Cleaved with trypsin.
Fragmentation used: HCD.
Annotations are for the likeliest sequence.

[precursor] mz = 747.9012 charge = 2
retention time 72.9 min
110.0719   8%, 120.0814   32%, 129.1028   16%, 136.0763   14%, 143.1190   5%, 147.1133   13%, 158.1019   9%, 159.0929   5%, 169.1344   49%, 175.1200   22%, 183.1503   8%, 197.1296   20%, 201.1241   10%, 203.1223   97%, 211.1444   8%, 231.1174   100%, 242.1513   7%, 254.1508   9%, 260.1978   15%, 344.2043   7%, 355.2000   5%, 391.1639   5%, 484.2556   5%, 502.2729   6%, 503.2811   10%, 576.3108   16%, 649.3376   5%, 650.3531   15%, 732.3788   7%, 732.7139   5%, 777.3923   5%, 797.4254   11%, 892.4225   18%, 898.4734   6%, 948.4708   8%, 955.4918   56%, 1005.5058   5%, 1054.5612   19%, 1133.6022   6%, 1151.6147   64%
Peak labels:
  147.11 y1
  260.20 y2
  503.28 y4
  650.35 y5
  797.43 y6
  898.47 y7
  955.49 y8
  1054.56 y9
  1151.61 y10
  576.31 y10++
  231.12 b2
  344.20 b3
  129.10 y1-H2O
  1133.60 y10-H2O
  203.12 a2
  169.13 internal-PV-CO
  183.15 internal-IP-CO
  197.13 internal-PV
  211.14 internal-IP
  254.15 internal-PVG
  355.20 internal-PVGT
  391.16 internal-FQD
  649.34 internal-PVGTFF
  120.08 F immonium
Top hit: MVIPVGTFFQDLK
Probability: 0.99
Precursor error: -4.9 ppm
Matched intensity: 81%
Observed mass: 1493.788 Da